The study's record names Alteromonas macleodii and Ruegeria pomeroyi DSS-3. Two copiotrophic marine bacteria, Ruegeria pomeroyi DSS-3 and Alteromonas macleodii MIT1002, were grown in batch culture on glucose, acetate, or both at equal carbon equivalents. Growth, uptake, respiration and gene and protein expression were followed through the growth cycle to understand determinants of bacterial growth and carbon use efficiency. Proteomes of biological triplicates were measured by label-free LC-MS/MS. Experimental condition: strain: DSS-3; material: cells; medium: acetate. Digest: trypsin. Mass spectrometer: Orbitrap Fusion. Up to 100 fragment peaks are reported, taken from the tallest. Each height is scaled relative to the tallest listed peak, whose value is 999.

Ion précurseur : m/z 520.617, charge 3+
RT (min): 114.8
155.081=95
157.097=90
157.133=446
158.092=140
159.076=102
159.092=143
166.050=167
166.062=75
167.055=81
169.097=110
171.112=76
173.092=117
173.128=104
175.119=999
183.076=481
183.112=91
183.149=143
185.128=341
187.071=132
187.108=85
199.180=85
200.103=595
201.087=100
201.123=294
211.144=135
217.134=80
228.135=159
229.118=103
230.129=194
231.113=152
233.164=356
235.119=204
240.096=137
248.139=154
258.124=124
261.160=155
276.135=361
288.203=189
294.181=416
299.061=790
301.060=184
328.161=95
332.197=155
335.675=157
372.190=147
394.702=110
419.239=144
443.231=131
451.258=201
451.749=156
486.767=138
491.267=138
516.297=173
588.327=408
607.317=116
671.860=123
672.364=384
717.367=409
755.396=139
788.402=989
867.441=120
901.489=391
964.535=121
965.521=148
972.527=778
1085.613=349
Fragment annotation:
| m/z | ion |
|---|---|
| 175.119 | y_1 |
| 788.402 | y_6 |
| 200.103 | b_2 |
| 183.076 | b_2-NH3 |
| 157.133 | int. IA-CO |
| 717.367 | y_5 |
| 588.327 | y_4 |
| 901.489 | y_7 |
| 672.364 | y_11-NH3²⁺ |
| 276.135 | int. QF |
| 233.164 | int. FI-CO |
| 1085.613 | y_9 |
| 185.128 | int. IA |
| 288.203 | y_2 |
| 332.197 | int. FIA |
| 261.160 | int. FI |
| 248.139 | int. QF-CO |
| 158.092 | y_1-NH3 |
| 486.767 | y_8²⁺ |
| 671.860 | y_11-H2O²⁺ |
| 173.092 | int. AE-CO |
| 394.702 | y_6²⁺ |
| 201.087 | int. AE |
| 328.161 | b_3 |
Proposed peptide: AQQFIAIAEHYLR - confident, 99%
Elemental formula: C72H110N20O19 | Intensity explained: 53% | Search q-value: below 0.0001 | Source protein: PD-(D/E)XK endonuclease-like domain-containing protein (SPO3872, Q5LLQ0) | Residues: 157-169 | Protein's organism: Ruegeria pomeroyi